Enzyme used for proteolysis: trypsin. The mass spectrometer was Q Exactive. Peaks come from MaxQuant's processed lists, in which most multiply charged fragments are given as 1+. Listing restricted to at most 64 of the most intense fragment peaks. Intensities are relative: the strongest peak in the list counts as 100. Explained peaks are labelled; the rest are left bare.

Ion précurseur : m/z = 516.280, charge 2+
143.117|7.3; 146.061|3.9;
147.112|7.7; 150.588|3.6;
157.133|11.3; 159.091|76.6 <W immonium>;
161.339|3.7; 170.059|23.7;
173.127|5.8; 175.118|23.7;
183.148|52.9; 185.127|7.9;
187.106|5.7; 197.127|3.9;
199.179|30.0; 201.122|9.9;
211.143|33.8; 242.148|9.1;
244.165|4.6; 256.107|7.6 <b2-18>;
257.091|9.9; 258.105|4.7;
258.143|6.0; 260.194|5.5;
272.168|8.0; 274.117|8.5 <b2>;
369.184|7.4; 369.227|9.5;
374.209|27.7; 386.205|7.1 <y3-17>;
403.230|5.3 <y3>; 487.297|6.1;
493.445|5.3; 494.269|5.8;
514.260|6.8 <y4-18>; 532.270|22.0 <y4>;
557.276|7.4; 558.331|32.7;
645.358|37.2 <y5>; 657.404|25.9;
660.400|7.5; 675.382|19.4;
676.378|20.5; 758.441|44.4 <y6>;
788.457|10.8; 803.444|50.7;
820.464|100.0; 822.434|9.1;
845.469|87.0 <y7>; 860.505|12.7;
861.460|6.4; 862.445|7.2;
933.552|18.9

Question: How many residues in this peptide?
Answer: 8 amino acid residues.

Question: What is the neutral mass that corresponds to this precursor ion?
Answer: 1030.545 Da, the result of (m/z minus 1.00728) times 2.

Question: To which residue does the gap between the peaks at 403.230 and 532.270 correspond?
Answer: The residue matching the gap of 129.040 is glutamate (E), residue mass 129.043.

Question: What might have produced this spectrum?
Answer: WSLIERDL
Assignment confidence: 0.99

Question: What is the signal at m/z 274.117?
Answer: It is b2 at m/z 274.117: the first 2 residues (WS), charge 1+.

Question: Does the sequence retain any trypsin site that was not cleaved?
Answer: 1, C-terminal to R6.

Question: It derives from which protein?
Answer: Nucleolar pre-ribosomal-associated protein 1 (URB1, O60287), residues 1985 to 1992.

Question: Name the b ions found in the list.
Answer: b2.